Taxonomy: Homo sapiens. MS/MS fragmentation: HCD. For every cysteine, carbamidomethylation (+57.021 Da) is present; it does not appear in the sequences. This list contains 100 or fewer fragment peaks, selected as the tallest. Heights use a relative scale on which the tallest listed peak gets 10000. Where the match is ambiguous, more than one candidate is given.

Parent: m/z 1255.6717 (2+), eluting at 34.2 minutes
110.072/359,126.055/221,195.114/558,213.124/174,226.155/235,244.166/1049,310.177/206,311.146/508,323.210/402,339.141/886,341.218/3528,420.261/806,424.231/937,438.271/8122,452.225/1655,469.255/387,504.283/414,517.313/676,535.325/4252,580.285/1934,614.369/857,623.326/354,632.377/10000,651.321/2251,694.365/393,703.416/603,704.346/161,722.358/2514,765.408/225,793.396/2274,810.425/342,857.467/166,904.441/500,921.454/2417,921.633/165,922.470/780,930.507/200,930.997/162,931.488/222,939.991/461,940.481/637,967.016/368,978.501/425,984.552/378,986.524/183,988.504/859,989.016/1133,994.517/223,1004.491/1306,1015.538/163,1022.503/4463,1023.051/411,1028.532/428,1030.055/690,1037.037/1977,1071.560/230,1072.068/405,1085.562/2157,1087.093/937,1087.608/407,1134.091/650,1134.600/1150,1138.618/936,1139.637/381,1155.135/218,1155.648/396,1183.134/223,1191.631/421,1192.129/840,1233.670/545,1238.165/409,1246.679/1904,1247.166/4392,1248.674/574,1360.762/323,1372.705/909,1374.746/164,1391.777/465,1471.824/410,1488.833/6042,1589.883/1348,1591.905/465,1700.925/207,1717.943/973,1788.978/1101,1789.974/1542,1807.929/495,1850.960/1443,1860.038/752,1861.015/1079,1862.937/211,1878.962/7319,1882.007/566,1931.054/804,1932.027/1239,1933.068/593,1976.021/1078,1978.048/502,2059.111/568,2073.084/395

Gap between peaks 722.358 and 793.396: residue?
The gap equals 71.038 and corresponds to alanine (A), which has a residue mass of 71.037.

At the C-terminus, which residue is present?
K (lysine).

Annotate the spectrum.
y6 632.377
y4 438.271
b20 1878.962
y15 1488.833
b11 1022.503
prec-NH3 2+ 1247.166
y5 535.325
y3 341.218
b8 722.358
b10 921.454
b9 793.396
b7 651.321
b23 2+ 1085.562
b22 2+ 1037.037
b6 580.285
b5 452.225
y18 isotope 1789.974
a20 1850.960
y16 1589.883
b11-H2O 1004.491
b24 2+ isotope 1134.600
y18 1788.978
b21 1976.021
y2 244.166
y17 1717.943
a5 424.231
y12 1138.618
b14 1372.705
b4 339.141
b21 2+ 988.504
y4-H2O 420.261
y20 1931.054
y21 2+ 1030.055
b24 2+ 1134.091
y7 703.416
y21 2059.111
int(PP) 195.114
a4 311.146
b19 1807.929
y14 1391.777
b20 2+ 939.991
b22-NH3 2+ 1028.532
y3-H2O 323.210
a8 694.365
y10 984.552
Imm-H 110.072
a7 623.326
y2-H2O 226.155
y23 2+ 1155.135
y17-NH3 1700.925
y19 2+ 930.507
y14-NH3 1374.746
b8-H2O 704.346

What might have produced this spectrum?
GGSHLQAAAQTPPRPGPPSAPPPPPK
Confidence in the match: very strong

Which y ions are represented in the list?
y2, y3, y4, y5, y6, y7, y10, y12, y14, y15, y16, y17, y18, y19, y20, y21 and y23.

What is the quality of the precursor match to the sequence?
That is an error of +3.9 ppm, since the calculated m/z is 1255.6668.

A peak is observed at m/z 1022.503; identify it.
m/z 1022.503 is labelled b11, which refers to the first 11 residues (GGSHLQAAAQT), charge 1+.

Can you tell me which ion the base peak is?
The peak at m/z 632.377 is assigned to y6, which represents the last 6 residues (PPPPPK), charge 1+.